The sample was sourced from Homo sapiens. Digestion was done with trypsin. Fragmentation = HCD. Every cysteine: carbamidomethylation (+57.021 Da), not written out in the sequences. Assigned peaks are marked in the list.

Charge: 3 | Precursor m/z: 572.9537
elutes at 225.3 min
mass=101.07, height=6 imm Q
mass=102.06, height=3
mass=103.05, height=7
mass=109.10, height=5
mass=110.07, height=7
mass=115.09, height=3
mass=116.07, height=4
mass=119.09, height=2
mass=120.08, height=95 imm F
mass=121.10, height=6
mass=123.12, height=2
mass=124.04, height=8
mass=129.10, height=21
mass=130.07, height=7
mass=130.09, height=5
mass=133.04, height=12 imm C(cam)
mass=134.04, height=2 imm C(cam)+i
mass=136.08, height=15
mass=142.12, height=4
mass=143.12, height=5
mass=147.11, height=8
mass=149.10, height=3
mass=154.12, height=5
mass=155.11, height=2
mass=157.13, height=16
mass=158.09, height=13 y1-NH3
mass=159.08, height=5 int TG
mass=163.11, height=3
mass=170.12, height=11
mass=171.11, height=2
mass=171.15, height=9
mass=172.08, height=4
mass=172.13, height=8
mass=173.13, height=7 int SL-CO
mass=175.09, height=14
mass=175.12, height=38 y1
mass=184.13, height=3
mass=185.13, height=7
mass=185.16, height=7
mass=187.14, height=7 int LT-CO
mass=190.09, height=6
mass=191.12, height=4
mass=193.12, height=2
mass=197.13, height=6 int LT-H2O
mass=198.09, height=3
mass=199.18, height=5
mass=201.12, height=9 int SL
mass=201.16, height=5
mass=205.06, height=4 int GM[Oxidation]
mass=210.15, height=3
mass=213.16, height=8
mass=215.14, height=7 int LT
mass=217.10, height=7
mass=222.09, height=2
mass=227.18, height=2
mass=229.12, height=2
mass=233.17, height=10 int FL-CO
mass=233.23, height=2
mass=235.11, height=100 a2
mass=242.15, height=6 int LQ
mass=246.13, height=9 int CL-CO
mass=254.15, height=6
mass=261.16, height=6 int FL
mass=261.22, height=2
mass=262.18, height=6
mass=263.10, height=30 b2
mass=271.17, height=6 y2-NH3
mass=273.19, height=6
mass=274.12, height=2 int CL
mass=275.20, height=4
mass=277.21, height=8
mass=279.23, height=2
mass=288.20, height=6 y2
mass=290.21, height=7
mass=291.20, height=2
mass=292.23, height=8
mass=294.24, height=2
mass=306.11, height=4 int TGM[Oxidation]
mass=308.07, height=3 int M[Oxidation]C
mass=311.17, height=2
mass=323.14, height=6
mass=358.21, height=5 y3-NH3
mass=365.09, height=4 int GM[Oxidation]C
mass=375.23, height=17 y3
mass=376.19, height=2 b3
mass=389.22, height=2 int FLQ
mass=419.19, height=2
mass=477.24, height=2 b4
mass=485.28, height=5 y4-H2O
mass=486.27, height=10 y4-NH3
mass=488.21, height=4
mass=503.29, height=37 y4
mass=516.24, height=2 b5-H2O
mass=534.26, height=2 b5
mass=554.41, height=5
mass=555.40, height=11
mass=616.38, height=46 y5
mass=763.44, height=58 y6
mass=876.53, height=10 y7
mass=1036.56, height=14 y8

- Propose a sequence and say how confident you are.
  DFLTGM[Oxidation]CLFLQSLR - 0.99

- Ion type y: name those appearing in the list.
  y1, y2, y3, y4, y5, y6, y7 and y8.